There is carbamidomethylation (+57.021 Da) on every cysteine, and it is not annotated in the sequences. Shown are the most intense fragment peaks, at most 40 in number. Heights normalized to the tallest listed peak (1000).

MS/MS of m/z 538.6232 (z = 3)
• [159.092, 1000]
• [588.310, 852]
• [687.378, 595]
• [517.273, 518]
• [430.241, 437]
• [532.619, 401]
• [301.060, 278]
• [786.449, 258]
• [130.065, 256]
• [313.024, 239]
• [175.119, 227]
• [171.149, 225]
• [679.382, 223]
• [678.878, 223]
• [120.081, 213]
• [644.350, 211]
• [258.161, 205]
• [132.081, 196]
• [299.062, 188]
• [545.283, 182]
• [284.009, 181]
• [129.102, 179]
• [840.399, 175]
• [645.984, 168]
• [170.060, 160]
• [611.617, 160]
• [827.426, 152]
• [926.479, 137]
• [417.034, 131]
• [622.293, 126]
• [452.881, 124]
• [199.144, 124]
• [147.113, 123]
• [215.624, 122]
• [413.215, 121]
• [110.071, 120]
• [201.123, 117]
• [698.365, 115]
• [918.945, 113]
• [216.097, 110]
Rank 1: AQ[+0.9840]GTVQLEVVASPASR, tentative, 40% or AQGTVQLEVVASPASR isolated at M+1, speculative, 25% or AQGTVQ[+0.9840]LEVVASPASR, speculative, 20%
Protein: Natural cytotoxicity triggering receptor 3 ligand 1 (NCR3LG1, Q68D85)
Marked peaks (best match): y6 at 588.310; y7 at 687.378; y5 at 517.273; y4 at 430.241; p-H2O³⁺ at 532.619; y8 at 786.449; y1 at 175.119; y13²⁺ 13C at 679.382; y13²⁺ at 678.878; y4²⁺ at 215.624; y4-NH3 at 413.215

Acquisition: The origin of the sample is Homo sapiens. Digestion of the proteins employed trypsin. Fragmented using HCD.